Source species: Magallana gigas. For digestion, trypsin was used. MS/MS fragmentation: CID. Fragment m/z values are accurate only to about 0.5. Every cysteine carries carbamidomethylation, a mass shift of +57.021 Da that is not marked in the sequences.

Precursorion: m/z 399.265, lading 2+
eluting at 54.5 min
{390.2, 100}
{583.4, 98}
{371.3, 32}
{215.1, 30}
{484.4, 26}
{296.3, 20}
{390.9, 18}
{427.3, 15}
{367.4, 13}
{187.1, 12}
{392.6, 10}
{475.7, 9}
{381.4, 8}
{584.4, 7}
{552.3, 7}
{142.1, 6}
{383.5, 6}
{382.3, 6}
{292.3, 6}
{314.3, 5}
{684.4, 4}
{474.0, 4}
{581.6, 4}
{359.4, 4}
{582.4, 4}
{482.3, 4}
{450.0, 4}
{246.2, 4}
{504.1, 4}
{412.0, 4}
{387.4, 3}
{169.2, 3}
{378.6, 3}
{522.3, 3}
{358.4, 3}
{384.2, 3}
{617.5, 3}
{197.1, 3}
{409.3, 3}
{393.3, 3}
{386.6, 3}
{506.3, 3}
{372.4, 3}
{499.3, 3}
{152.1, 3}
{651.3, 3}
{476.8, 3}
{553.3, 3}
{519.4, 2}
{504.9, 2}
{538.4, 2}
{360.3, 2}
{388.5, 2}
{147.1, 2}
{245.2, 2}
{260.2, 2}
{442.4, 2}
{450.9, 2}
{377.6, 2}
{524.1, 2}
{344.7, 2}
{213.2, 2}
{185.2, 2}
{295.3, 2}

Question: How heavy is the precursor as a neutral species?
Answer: The neutral mass is 796.515 Da, from (m/z − 1.00728) × 2.

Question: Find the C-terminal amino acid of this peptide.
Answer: Arginine, i.e. R.

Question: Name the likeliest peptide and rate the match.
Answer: {"LTVIPVR": 0.99}

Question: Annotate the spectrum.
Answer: 371.3 = y3 +PVR, 484.4 = y4 +I, 583.4 = y5 +V, 684.4 = y6 +T, 215.1 = b2 +LT, 314.3 = b3 +V, 427.3 = b4 +I, 197.1 = b2-H2O, 296.3 = b3-H2O, 409.3 = b4-H2O, 506.3 = b5-H2O, 187.1 = a2, 390.2 = prec-H2O^2+, 372.4 = y3 isotope, 584.4 = y5 isotope